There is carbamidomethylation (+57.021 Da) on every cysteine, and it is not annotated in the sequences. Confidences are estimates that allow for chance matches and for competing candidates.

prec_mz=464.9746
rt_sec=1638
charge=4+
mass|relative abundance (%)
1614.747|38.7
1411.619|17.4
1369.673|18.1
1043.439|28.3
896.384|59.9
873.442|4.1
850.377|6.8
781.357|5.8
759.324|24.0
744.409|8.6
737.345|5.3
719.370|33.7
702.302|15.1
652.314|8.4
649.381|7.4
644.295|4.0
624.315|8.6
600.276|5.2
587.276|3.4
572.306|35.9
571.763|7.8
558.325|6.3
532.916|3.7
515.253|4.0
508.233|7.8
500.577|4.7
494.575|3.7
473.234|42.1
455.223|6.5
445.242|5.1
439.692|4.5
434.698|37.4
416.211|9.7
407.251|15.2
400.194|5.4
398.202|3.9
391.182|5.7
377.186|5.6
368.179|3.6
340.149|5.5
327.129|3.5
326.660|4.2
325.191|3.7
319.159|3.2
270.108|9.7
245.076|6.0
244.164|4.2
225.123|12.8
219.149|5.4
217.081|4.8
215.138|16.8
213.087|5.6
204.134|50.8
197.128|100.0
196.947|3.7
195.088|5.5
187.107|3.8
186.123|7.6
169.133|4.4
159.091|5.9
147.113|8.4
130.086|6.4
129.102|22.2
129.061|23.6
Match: EIDESRVDGHFVGPDGK
Confidence: confident, 99%
PTMs: none
Precursor mass error: -0.4 ppm
Intensity explained: 38%
Organism: Sordaria macrospora
Marked peaks:
mz,ion
147.113,y1 +K
204.134,y2 +G
319.159,y3 +D
416.211,y4 +P
473.234,y5 +G
572.306,y6 +V
719.370,y7 +F
500.577,y14^3+
1614.747,y15 +D
129.102,y1-H2O
130.086,y1-NH3
186.123,y2-H2O
187.107,y2-NH3
398.202,y4-H2O
455.223,y5-H2O
225.123,b2-H2O
340.149,b3-H2O
215.138,a2
270.108,internal GPD
327.129,internal GPDG

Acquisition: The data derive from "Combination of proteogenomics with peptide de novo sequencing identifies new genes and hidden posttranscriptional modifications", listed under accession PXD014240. Organism of origin: Sordaria macrospora. Sample conditions: strain: R19027 (wild type); genotype: wild type; genome: PRJNA391581; material: mycelium; time: 7 days; medium: BMM liquid medium; method: trypsin digestion, pH 8. The proteins were cleaved with trypsin.